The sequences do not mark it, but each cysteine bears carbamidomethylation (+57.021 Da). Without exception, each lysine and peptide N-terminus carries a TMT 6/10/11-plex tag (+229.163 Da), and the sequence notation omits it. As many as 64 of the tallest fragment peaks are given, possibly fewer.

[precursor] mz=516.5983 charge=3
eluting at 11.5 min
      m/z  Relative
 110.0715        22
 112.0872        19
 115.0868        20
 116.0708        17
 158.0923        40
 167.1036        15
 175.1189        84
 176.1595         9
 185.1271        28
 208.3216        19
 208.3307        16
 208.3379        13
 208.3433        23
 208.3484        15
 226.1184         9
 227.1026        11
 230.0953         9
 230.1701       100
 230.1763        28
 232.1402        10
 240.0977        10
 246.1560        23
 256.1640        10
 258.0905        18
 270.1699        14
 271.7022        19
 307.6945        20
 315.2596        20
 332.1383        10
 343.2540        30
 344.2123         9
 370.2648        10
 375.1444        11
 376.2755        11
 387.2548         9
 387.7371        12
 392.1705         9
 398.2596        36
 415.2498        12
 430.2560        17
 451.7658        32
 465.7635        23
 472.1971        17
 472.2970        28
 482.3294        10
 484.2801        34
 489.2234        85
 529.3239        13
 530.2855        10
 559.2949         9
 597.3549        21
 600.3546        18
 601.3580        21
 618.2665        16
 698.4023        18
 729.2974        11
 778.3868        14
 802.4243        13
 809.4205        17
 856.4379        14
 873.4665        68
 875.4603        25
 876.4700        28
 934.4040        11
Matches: {"IRDTSQEPCGR": "almost certain, 99%"}
PTMs: only the fixed ones
Chemical formula: C59[13C]4H107N20[15N]O22S
Theoretical neutral mass: 1546.7725 Da
Mass error: +0.4 ppm
Intensity explained: 41%
Neutral mass: 1546.773 Da
Annotated peaks:
  230.17 cleaved tag
  489.22 y4
  175.12 y1
  158.09 y1-NH3
  343.25 b1
  465.76 b6++
  597.35 b3-NH3
  307.69 b3++
  315.26 a1
  112.09 Imm-R-NH3
  698.40 b4-NH3
  472.20 y4-NH3
  618.27 y5
  375.14 y3-NH3
  729.30 y6-NH3
  934.40 y8
  530.29 b7++
  482.33 b2-NH3
  232.14 y2
  392.17 y3

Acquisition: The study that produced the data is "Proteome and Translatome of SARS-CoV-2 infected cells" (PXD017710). The analysed material came from Homo sapiens. Sample details: run type: fraction series; material: cells; fraction: 2. Proteins were cut into peptides with trypsin. Spectra were recorded on Q Exactive HF using HCD fragmentation.